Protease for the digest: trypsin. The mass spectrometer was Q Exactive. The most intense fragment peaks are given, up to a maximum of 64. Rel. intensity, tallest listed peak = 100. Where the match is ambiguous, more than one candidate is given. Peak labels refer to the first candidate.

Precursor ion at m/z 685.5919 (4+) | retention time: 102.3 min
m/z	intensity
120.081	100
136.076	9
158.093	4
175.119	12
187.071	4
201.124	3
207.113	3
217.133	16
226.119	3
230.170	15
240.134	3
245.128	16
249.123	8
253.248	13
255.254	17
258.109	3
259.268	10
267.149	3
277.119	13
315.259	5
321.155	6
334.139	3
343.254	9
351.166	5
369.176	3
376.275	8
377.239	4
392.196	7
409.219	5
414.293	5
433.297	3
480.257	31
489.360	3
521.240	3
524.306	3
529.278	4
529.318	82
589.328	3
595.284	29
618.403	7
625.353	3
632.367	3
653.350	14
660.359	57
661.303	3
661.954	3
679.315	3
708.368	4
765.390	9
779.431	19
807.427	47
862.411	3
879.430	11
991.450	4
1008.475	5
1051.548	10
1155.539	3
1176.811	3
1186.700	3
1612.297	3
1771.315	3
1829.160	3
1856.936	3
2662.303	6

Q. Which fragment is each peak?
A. 120.08 F immonium, 136.08 Y immonium, 158.09 y1-NH3+, 175.12 y1+, 187.07 internal-AD, 201.12 internal-TV, 217.13 internal-FP-CO, 230.17 intact tag, 245.13 internal-FP, 249.12 internal-FE-CO, 258.11 internal-DAA, 277.12 internal-FE, 315.26 a1+, 321.16 y2-NH3+, 334.14 internal-FEG, 343.25 b1+, 392.20 y3-NH3+, 409.22 y3+, 414.29 b2+, 480.26 y4+, 521.24 internal-PFFE, 529.32 b3+, 595.28 y5+, 632.37 a4+, 660.36 b4+, 708.37 y6+, 765.39 y7+, 779.43 a5+, 807.43 b5+, 862.41 y8-NH3+, 879.43 y8+, 991.45 y9-NH3+, 1008.48 y9+, 1051.55 b7+, 1155.54 y10+

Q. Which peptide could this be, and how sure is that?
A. [TMT6plex]-IADMFPFFEGTVFENGIDAAYR, probability 0.99

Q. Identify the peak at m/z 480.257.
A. m/z 480.257 corresponds to y4+, i.e. the last 4 residues (AAYR), charge 1+.

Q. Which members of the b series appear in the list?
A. b1, b2, b3, b4, b5 and b7.

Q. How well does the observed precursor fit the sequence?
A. A theoretical m/z of 685.5886 puts the error at +4.8 ppm.